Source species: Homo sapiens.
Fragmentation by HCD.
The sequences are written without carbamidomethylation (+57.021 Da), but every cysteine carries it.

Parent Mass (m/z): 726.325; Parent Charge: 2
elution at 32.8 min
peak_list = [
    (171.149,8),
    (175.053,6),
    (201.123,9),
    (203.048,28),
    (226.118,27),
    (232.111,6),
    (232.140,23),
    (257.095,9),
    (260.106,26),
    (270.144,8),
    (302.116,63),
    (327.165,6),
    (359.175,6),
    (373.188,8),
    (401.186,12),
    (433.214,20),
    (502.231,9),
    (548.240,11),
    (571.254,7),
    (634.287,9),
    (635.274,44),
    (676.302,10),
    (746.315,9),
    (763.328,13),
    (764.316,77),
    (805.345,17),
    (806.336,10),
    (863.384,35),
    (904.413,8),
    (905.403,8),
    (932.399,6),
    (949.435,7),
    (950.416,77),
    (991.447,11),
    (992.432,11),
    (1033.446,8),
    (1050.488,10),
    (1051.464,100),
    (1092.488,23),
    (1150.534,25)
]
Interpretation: (carb)-CVVTSVESNSNGR
Reliability: 90%
Mods: carbamylation on the N-terminus
Formula: C55H94N20O24S
Theoretical neutral mass: 1450.6471 Da
Intensity explained: 14%
Cleavages seen: 7 of 12
From protein: Pleckstrin (PLEK, P08567)
Order taken from the database: C1-V3, S5-V6, S10-N11, G12-R13
Annotated peaks: y2 (232.14) | y4 (433.21) | y6 (634.29) | y7-NH3 (746.32) | y7 (763.33) | b8 (905.40) | y9-NH3 (932.40) | y9 (949.44) | y10-NH3 (1033.45) | y10 (1050.49)